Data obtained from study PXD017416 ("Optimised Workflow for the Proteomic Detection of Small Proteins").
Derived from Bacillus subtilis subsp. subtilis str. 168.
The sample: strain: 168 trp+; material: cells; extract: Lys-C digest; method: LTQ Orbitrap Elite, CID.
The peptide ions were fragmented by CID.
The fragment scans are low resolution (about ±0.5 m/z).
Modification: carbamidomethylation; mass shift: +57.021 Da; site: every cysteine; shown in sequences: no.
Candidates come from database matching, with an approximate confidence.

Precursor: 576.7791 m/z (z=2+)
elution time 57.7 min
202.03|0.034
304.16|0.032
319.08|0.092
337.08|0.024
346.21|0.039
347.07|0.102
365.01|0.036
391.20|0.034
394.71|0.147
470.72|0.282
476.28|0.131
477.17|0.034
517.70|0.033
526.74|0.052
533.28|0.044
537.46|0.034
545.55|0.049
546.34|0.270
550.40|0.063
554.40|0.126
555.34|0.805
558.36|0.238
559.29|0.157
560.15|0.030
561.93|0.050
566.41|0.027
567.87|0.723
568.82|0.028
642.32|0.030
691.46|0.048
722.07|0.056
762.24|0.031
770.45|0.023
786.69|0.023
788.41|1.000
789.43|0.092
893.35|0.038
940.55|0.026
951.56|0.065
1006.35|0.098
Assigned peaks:
- 391.20: y3 +MLK
- 554.40: y4 +Y
- 691.46: y5 +H
- 346.21: y5^2
- 788.41: y6 +P
- 394.71: y6^2
- 951.56: y7 +Y
- 476.28: y7^2
- 526.74: y8^2 +T
- 202.03: b2 +[Carbamyl]-GT
- 365.01: b3 +Y
- 762.24: b6 +PHY
- 893.35: b7 +M
- 1006.35: b8 +L
- 770.45: y6-H2O
- 347.07: b3-H2O
- 337.08: a3
- 567.87: p-H2O^2
- 789.43: y6 M+1
Possible identities:
- [Carbamyl]-GTYPHYMLK (75%)
- other (25%)
Neutral mass: 1151.544 Da